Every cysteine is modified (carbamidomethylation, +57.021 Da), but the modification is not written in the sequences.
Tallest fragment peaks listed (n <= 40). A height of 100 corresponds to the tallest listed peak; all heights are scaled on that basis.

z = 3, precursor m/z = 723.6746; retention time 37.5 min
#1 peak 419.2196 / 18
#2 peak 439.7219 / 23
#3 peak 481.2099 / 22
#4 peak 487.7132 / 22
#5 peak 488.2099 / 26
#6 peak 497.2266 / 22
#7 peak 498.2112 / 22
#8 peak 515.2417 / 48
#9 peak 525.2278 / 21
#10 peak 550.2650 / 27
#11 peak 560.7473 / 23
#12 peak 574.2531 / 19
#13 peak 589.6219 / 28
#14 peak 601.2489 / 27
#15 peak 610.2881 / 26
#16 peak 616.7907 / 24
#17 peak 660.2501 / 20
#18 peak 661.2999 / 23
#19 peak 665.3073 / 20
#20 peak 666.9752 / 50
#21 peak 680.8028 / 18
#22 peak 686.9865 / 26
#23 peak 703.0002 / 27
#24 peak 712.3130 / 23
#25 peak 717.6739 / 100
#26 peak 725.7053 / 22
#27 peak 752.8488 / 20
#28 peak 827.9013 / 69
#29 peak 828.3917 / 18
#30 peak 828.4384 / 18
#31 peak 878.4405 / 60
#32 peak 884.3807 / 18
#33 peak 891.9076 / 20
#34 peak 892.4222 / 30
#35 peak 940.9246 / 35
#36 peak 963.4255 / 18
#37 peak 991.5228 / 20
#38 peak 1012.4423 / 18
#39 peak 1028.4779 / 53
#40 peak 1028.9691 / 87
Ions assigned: 419.22 y4; 439.72 y8++; 497.23 b5-H2O; 498.21 b5-NH3; 515.24 b5; 550.27 y5; 661.30 y6-NH3; 666.98 y18+++; 717.67 parent-H2O+++; 827.90 y15++; 878.44 y8; 891.91 y16++; 940.92 y17-NH3++; 991.52 y9; 1028.48 y19++
Top hit: LGTDQPLDQATISLQMGTNK + a calcium ion in place of two protons (+37.947 Da) (site open), about even
Neutral mass: 2168.002 Da

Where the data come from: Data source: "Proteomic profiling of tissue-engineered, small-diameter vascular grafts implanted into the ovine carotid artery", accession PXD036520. Taxon: Ovis aries. For digestion, trypsin was used. Source instrument: timsTOF Pro.